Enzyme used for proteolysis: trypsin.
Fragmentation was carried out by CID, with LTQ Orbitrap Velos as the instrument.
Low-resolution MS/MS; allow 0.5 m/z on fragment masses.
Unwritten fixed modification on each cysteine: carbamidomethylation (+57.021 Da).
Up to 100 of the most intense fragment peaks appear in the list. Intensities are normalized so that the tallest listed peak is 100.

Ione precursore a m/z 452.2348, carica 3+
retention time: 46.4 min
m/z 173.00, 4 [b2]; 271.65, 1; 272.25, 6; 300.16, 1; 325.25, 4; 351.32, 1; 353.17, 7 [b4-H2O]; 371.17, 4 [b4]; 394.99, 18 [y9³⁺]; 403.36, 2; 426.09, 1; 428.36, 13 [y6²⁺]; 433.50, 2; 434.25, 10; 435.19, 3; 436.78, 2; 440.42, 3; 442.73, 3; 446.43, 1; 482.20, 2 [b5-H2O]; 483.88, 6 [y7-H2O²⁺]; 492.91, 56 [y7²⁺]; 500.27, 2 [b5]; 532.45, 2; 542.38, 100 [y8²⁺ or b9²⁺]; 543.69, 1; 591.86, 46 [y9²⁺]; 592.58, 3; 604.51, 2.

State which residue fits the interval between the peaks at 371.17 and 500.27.
A gap of 129.10 fits glutamate (E), residue mass 129.04.

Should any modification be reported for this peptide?
No, none to report.

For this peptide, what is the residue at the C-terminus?
Arginine [R].

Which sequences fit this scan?
GDVVEWHFLPR (99%)

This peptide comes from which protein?
Extracellular serine-rich protein like (HYQ45_011180, A0A8I3AN48), residues 60 to 70; it is shared, with other genes numbering 3.

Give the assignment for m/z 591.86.
m/z 591.86 is assigned as y9²⁺, that is, the last 9 residues (VVEWHFLPR), charge 2+.

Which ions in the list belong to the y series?
y6, y7 and y9.

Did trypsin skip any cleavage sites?
Zero missed sites.